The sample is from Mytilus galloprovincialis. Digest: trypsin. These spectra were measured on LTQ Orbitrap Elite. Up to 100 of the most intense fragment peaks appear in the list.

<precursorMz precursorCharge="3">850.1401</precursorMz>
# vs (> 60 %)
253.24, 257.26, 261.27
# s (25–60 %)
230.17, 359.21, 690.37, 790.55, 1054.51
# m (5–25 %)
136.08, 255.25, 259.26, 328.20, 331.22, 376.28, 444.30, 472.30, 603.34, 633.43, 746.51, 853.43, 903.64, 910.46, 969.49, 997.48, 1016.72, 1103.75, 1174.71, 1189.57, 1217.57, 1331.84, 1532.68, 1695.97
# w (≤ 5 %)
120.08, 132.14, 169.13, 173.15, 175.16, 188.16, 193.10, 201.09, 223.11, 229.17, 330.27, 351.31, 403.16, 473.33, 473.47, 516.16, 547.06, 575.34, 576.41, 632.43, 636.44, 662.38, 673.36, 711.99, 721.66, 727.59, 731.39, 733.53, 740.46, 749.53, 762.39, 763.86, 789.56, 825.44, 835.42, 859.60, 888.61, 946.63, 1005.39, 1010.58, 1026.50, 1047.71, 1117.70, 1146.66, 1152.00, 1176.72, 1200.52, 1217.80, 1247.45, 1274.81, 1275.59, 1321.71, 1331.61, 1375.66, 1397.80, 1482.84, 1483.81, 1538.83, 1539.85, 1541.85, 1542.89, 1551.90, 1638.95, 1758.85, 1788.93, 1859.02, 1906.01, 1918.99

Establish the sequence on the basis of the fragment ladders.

The precursor ion at m/z 850.1401 carries charge 3+, so its neutral mass is 2547.398 Da.

y-ion series, C-terminus onward, starting at 19.018 (water plus a proton):
y1 376.28: +357.26 = K(+229.16)
y2 733.53: +357.25 = K(+229.16)
y3 790.55: +57.02 = G
y4 903.64: +113.09 = L/I
y5 1016.72: +113.08 = L/I
y6 1103.75: +87.03 = S
y7 1217.80: +114.05 = N
y8 1274.81: +57.01 = G
y9 1331.84: +57.03 = G
y? 1638.95: +307.11 = a gap that may be C(+57.02) + F (this step gives no order)
y? 1695.97: +57.02 = G
y? 1859.02: +163.05 = Y
Remainder from the last y ion to MH+: 689.39 = residues left unassigned

Stepping through the b ions from the N-terminus, beginning from a proton (1.007):
b1 359.21: +358.20 = E with the terminal +229.16
b2 472.30: +113.09 = L/I
b3 603.34: +131.04 = M
b4 690.37: +87.03 = S
b5 853.43: +163.06 = Y
b6 910.46: +57.03 = G
b7 997.48: +87.02 = S
b8 1054.51: +57.03 = G
b9 1217.57: +163.06 = Y
b? 1331.61: +114.04 = a mass that would fit N, or G + G
b? 1532.68: +201.07 = a gap that may be N + S (this step gives no order)
b? 1758.85: +226.17 = a mass that would fit L/I + L/I
Final b -> MH+ less water: 771.55 = residues left unassigned

The peptide comes out as (tmt)-EIMSYGSGYGGNSLLGK(tmt)K(tmt), calculated mass 2547.398 Da. The masses do not tell L from I, so that choice is not read from the ladders.

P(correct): 99%
Peak identities:
imm. Y	136.08
cleaved tag	230.17
a(1)	331.22
b(1)	359.21
y(1)	376.28
a(2)	444.30
b(2)	472.30
a(3)	575.34
b(3)	603.34
a(4)	662.38
b(4)	690.37
y(2)	733.53
y(3)	790.55
a(5)	825.44
b(5)-H2O	835.42
b(5)	853.43
y(4)	903.64
b(6)	910.46
a(7)	969.49
b(7)	997.48
y(5)	1016.72
a(8)	1026.50
b(8)	1054.51
y(6)	1103.75
a(9)	1189.57
b(9)	1217.57
y(7)	1217.80
y(8)	1274.81
b(11)	1331.61
y(9)	1331.84
b(13)	1532.68
y(11)	1551.90
y(12)	1638.95
y(13)	1695.97
b(15)	1758.85
y(14)	1859.02